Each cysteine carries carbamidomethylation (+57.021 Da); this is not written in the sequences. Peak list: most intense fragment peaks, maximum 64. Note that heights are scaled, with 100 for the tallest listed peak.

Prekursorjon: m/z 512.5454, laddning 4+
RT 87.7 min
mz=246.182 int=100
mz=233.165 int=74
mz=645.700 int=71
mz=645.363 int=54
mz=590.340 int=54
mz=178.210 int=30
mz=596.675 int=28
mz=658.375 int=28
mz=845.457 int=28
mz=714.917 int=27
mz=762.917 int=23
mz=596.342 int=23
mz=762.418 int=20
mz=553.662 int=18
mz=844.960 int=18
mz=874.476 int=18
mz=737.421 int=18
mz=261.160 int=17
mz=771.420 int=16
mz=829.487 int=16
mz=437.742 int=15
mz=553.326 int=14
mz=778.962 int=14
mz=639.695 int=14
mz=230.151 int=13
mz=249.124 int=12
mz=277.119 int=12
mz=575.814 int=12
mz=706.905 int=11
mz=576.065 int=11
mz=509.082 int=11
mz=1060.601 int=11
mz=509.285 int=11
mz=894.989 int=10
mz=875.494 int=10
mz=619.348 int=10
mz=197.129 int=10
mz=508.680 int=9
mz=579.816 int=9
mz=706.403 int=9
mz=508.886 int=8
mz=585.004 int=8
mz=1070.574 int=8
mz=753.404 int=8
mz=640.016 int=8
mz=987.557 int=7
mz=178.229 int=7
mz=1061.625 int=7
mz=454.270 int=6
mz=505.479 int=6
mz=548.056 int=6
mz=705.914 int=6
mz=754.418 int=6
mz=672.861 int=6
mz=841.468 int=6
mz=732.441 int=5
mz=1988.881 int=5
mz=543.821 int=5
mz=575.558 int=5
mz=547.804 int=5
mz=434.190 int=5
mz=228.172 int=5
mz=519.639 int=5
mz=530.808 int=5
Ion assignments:
y2 +VK: 246.182
y6: 737.421
y7 +H: 874.476
y7^2+: 437.742
y8 +L: 987.557
y9^2+ +V: 543.821
y11^2+ +TQ: 658.375
y12^2+ +I: 714.917
y13^2+ +K: 778.962
y13^3+: 519.639
y14^2+ +T: 829.487
y14^3+: 553.326
y15^3+ +E: 596.342
y16^3+ +F: 645.363
b2 +LF: 261.160
b5 +ETK: 619.348
b6 +I: 732.441
b9 +TQV: 1060.601
b9^2+: 530.808
y2-18: 228.172
y12-18^2+: 705.914
y12-17^2+: 706.403
b13-17^2+: 771.420
a2: 233.165
internal-TK: 230.151
internal-FT: 249.124
internal-FE: 277.119
y14^3+ isotope: 553.662
y15^3+ isotope: 596.675
y16^3+ isotope: 645.700
y12-17^2+ isotope: 706.905
Plausible peptides: {"LFETKITQVLHFTKDVK": "99%"}
Modified residues: none
Precursor mass error: +0.6 ppm
Backbone bonds with an ion: 11 of 16
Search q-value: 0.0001
Neutral mass: 2046.152 Da
Residues whose order the peaks leave open: T7-Q8, F12-D15, V16-K17

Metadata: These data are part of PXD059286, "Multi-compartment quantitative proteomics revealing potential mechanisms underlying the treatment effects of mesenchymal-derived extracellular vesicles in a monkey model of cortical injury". Sample source (organism): Macaca mulatta. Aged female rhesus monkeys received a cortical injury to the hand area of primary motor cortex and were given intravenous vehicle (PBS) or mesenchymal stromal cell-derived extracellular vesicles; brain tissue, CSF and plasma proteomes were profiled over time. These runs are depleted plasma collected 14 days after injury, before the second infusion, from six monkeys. Sample conditions: material: depleted plasma; health: cortical injury of primary motor cortex; time: 14 days after injury (before second infusion). Proteins were cut into peptides with trypsin. MS2 spectra: HCD, acquired on Orbitrap Fusion Lumos.